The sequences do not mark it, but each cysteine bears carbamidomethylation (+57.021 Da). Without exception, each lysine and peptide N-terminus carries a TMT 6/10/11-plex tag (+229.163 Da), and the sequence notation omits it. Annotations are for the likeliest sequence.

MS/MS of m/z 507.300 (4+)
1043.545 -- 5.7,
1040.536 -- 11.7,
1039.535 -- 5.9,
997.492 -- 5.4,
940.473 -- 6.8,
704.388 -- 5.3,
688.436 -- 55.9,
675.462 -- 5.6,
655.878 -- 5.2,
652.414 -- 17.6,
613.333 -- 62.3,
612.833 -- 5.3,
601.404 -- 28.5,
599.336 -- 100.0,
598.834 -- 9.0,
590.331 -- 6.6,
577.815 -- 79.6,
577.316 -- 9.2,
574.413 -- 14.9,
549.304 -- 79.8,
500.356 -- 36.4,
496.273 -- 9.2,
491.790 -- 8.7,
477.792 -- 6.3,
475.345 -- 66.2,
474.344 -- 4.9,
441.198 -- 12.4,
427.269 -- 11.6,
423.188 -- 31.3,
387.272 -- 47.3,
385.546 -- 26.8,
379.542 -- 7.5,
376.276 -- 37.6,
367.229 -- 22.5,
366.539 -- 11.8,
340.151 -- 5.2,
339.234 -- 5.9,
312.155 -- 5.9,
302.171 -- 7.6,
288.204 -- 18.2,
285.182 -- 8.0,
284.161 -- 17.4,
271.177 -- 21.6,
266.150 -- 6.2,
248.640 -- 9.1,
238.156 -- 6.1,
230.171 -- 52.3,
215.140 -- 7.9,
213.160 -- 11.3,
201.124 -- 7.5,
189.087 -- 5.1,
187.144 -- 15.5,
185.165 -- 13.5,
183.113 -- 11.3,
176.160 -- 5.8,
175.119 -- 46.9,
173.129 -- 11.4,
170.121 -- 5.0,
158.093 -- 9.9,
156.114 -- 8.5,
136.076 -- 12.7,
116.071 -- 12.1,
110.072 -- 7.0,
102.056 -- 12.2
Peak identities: 175.119 = y1, 288.204 = y2, 387.272 = y3, 500.356 = y4, 601.404 = y5, 688.436 = y6, 367.229 = b1, 496.273 = b2, 248.640 = b2 2+, 427.269 = b3 2+, 285.182 = b3 3+, 491.790 = b4 2+, 549.304 = b5 2+, 366.539 = b5 3+, 577.815 = b6 2+, 385.546 = b6 3+, 613.333 = b7 2+, 158.093 = y1-NH3, 271.177 = y2-NH3, 704.388 = b9-H2O 2+, 339.234 = a1, 173.129 = internal IS-CO, 183.113 = internal IS-H2O, 185.165 = internal IV-CO, 187.144 = internal TI-CO, 189.087 = internal ST, 201.124 = internal IS, 213.160 = internal IV, 215.140 = internal TI, 284.161 = internal IST-H2O, 302.171 = internal IST, 102.056 = imm E, 110.072 = imm H, 230.171 = intact tag
Best match: HEKEDGAISTIVLR
Match confidence: 99%
PTMs: only the fixed ones
Monoisotopic mass: 2025.1624 Da
Cleavages seen: 13 of 13
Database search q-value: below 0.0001

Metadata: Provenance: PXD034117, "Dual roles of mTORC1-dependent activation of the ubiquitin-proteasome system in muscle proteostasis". Sample species: Mus musculus. Experimental condition: material: skeletal muscle. The sample was digested using trypsin. The peptides were measured on Q Exactive HF.